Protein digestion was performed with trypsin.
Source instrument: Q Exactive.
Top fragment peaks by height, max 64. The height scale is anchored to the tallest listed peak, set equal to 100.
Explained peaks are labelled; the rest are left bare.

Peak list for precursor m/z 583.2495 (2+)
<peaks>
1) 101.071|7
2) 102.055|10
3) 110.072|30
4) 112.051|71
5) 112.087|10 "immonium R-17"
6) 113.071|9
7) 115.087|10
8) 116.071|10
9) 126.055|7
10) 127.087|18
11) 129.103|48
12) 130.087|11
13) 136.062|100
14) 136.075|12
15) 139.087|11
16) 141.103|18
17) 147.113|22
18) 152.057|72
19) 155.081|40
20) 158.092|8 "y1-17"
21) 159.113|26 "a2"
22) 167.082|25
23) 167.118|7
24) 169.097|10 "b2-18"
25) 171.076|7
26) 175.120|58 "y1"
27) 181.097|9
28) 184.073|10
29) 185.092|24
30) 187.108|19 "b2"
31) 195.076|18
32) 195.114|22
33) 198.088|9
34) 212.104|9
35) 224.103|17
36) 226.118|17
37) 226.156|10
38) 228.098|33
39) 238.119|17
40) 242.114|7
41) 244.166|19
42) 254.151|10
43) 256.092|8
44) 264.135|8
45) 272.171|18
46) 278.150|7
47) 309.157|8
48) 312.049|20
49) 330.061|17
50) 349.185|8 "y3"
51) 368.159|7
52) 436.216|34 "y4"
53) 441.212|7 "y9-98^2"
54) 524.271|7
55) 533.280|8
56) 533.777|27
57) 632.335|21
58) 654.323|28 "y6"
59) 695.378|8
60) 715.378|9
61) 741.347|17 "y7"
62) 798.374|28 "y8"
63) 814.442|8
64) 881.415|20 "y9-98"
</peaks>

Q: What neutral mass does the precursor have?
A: Using (m/z − 1.00728) × 2, the mass is 1164.484 Da.

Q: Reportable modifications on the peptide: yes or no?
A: Yes, namely phosphorylation on T3.

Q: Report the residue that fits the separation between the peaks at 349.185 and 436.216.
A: The spacing of 87.031 matches serine (S), whose residue mass is 87.032.

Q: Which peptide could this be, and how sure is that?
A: VST(ph)GSAFSSSR - secure